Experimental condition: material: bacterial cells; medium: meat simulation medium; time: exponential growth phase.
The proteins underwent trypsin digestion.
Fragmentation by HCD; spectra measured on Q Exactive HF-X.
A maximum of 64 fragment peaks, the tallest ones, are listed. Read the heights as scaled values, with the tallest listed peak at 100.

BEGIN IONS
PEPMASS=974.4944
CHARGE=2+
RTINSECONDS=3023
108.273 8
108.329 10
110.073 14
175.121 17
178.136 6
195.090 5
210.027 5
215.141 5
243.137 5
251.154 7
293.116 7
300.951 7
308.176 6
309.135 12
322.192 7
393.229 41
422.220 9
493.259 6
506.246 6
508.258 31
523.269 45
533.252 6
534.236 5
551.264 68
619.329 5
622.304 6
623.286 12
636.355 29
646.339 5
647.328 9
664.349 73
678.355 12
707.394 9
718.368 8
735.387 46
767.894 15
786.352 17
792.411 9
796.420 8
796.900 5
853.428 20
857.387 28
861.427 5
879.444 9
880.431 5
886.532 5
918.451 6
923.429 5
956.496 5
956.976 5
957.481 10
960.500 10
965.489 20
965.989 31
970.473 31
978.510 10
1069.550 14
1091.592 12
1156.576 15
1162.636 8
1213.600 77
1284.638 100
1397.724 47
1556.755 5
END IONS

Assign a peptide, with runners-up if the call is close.
LENGHLAGSVLAYDDAFR
Confidence: 99%

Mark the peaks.
Imm-H = 110.073 | y1 = 175.121 | GH internal = 195.090 | a2 = 215.141 | b2 = 243.137 | HL internal = 251.154 | GHL internal = 308.176 | NGH internal = 309.135 | y2 = 322.192 | y3 = 393.229 | NGHL internal = 422.220 | y4 = 508.258 | a5 = 523.269 | b5-H2O = 533.252 | b5-NH3 = 534.236 | b5 = 551.264 | y5 = 623.286 | a6 = 636.355 | b6-H2O = 646.339 | b6-NH3 = 647.328 | b6 = 664.349 | a7 = 707.394 | b7 = 735.387 | y14 2+ = 767.894 | y6 = 786.352 | b8 = 792.411 | y16 2+ = 853.428 | y7 = 857.387 | b9-H2O = 861.427 | b9 = 879.444 | b10-H2O = 960.500 | parent-H2O 2+ = 965.489 | parent-NH3 2+ = 965.989 | y8 = 970.473 | b10 = 978.510 | y9 = 1069.550 | b11 = 1091.592 | y10 = 1156.576 | b12 = 1162.636 | y11 = 1213.600 | y12 = 1284.638 | y13 = 1397.724

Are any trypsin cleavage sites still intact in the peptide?
No, none.

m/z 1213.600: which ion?
At m/z 1213.600 the ion is y11, which denotes the last 11 residues (GSVLAYDDAFR), charge 1+.